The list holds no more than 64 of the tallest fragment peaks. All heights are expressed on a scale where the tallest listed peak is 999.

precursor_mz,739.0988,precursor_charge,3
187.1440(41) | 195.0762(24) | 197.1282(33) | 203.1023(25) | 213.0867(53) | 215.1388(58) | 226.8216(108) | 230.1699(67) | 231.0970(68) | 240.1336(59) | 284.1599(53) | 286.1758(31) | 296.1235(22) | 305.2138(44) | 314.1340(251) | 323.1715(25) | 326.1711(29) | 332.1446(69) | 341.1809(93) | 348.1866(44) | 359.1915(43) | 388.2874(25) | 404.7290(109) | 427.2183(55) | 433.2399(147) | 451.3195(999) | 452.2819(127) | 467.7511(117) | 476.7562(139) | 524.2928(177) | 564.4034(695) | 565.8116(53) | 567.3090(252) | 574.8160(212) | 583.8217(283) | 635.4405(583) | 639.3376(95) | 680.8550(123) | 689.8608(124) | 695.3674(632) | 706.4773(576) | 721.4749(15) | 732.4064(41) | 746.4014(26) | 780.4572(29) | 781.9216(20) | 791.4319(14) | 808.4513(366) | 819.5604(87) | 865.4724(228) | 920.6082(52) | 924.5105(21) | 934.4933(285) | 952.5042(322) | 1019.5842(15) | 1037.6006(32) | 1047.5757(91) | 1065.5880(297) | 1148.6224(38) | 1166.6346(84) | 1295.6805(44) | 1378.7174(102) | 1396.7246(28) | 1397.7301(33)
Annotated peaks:
451.3195 y1
564.4034 y2
695.3674 b3
635.4405 y3
706.4773 y4
808.4513 b4
952.5042 b6
1065.5880 b7
934.4933 b6-18
567.3090 b2
314.1340 int. TET-18
865.4724 b5
452.2819 b1
1378.7174 b10-18
1047.5757 b7-18
819.5604 y5
1166.6346 b8
332.1446 int. TET
231.0970 int. TE
215.1388 int. LT
213.0867 int. TE-18
920.6082 y6
305.2138 cleaved tag
1295.6805 b9
359.1915 int. GSLT
187.1440 int. LT-28
1148.6224 b8-18
1397.7301 b10 M+1
197.1282 int. LT-18
1037.6006 a7
286.1758 int. TLA
780.4572 a4
1396.7246 b10
203.1023 int. TE-28
924.5105 a6
791.4319 b4-17
Candidates: {"[+304.2071]-FN[+0.9840]QIGSLTETLAAIK[+304.2071]": "99%"}
Formula: C88[13C]14H169N19[15N]4O30
Share of listed intensity explained: 75%
Neutral mass: 2214.275 Da
Residues whose order the peaks leave open: none

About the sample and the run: Protein cleavage by trypsin. Spectra were acquired on Orbitrap Fusion Lumos.